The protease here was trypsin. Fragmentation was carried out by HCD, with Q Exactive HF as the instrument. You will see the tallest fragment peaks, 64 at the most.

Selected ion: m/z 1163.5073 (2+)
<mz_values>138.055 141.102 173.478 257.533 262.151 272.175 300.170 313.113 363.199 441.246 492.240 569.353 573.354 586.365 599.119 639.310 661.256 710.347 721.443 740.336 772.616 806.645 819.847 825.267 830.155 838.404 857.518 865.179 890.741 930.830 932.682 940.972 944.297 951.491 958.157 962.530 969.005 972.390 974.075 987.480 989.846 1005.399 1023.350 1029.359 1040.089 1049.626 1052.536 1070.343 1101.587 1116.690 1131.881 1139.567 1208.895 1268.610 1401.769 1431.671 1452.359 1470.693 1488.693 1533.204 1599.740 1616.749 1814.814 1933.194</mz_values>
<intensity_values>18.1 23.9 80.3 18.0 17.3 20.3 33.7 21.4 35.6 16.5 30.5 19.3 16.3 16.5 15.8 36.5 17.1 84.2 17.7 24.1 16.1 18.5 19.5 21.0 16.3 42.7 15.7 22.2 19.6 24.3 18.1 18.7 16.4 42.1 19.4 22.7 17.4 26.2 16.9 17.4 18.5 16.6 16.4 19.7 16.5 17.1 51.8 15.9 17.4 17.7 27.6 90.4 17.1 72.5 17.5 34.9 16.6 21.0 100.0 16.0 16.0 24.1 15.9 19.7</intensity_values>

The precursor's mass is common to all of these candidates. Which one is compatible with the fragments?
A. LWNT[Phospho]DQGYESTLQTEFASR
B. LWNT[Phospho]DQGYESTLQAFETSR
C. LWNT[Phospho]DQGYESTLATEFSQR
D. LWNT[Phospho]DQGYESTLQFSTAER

B (LWNT[Phospho]DQGYESTLQAFETSR).

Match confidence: very high
Fragment ions: y2 = 262.151, a2 = 272.175, b2 = 300.170, y3 = 363.199, y4 = 492.240, y5 = 639.310, y6 = 710.347, b6-H3PO4 = 740.336, y7 = 838.404, y8 = 951.491, y9 = 1052.536, y10 = 1139.567, y11 = 1268.610, y12 = 1431.671, y13-H2O = 1470.693, y13 = 1488.693, y14-NH3 = 1599.740, y14 = 1616.749, y16-H3PO4 = 1814.814